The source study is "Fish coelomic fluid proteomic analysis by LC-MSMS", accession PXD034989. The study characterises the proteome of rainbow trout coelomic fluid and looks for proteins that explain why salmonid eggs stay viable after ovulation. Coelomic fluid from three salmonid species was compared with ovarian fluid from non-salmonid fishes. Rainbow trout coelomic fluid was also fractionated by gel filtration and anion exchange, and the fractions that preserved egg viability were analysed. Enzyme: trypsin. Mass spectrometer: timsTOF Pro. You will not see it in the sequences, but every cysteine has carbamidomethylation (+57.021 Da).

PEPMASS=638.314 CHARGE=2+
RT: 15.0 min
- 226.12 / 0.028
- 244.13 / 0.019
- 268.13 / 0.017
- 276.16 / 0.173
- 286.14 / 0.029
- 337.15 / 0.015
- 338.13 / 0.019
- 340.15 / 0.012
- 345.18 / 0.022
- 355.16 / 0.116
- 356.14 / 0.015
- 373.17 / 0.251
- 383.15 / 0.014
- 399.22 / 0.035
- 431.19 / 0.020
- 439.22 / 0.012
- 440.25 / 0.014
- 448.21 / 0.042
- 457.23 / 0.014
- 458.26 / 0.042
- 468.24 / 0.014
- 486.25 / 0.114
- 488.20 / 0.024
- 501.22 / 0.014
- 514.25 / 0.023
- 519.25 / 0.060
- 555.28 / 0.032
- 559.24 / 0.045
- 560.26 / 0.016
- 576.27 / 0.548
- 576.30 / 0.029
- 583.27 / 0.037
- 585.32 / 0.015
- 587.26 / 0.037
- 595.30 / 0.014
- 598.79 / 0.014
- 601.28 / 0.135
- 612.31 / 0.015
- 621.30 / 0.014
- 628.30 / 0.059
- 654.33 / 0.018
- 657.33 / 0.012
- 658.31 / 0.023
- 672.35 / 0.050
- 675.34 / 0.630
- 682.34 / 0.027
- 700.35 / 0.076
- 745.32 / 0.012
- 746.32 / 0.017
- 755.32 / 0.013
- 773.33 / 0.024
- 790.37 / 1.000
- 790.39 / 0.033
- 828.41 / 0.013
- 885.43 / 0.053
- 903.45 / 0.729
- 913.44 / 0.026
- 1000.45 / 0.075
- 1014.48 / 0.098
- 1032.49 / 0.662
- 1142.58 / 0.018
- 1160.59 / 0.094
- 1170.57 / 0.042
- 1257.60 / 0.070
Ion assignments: 276.16 is y2 +TR; 448.21 is y4 +GD; 519.25 is y5 +A; 576.27 is y6 +G; 675.34 is y7 +V; 790.37 is y8 +D; 903.45 is y9 +I; 1032.49 is y10 +E; 1160.59 is y11 +K; 244.13 is b2 +DK; 373.17 is b3 +E; 486.25 is b4 +I; 601.28 is b5 +D; 700.35 is b6 +V; 828.41 is b8 +GA; 885.43 is b9 +G; 1000.45 is b10 +D; 431.19 is y4-NH3; 559.24 is y6-NH3; 657.33 is y7-H2O; 658.31 is y7-NH3; 773.33 is y8-NH3; 1014.48 is y10-H2O; 1142.58 is y11-H2O; 226.12 is b2-H2O; 355.16 is b3-H2O; 356.14 is b3-NH3; 468.24 is b4-H2O; 583.27 is b5-H2O; 682.34 is b6-H2O; 345.18 is a3; 458.26 is a4; 672.35 is a6; 457.23 is internal EIDV
Call: DKEIDVGAGDTR
Match confidence: 99%
PTMs: none; Molecular formula: C51H86N16O22; Calculated mass: 1274.6103 Da; Matched intensity: 88%; Cleavages seen: 10 of 11; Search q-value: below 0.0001